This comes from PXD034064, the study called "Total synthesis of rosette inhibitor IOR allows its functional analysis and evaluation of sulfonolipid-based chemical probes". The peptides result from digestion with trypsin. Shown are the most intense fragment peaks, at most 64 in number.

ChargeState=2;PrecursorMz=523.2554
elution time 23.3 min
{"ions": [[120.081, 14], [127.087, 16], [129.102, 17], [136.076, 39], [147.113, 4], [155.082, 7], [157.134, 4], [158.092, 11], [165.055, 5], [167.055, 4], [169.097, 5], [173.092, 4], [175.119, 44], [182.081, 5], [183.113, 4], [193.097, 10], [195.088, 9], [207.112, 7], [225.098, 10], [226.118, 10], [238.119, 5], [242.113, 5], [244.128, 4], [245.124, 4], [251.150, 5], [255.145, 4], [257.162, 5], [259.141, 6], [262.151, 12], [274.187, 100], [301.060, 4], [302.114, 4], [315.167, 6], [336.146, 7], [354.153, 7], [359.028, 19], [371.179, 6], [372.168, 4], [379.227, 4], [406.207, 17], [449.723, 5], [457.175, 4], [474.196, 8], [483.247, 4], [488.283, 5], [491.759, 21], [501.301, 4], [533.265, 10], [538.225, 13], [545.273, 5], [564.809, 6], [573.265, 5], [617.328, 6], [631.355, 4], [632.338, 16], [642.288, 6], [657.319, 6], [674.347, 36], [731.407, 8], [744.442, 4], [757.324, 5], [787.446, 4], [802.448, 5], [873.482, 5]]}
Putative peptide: FSHGEVDVR
Confidence: very strong
Monoisotopic mass: 1044.4989 Da
Mass error: -2.5 ppm
Intensity explained: 44%
Cleavages seen: 7 of 8
Protein: Uncharacterized protein (PTSG_04360, F2U8B7)
Position in protein: 266-274
Organism: Salpingoeca rosetta
Fragment annotation:
y2 274.19
y1 175.12
y6 674.35
y7(2+) 406.21
imm(F) 120.08
y1-17 158.09
SH internal 225.10
HG internal 195.09
a2 207.11
b3-18 354.15
y5 617.33
y6-17 657.32
y2-17 257.16
y4 488.28
y8(2+) 449.72
b3 372.17
Likely co-fragmented peptide: ATAAVVSSSPR (2+), giving b2 173.09, b3 244.13, b4 315.17, y5 533.27, y6 632.34, y7 731.41, y8 802.45, y9 873.48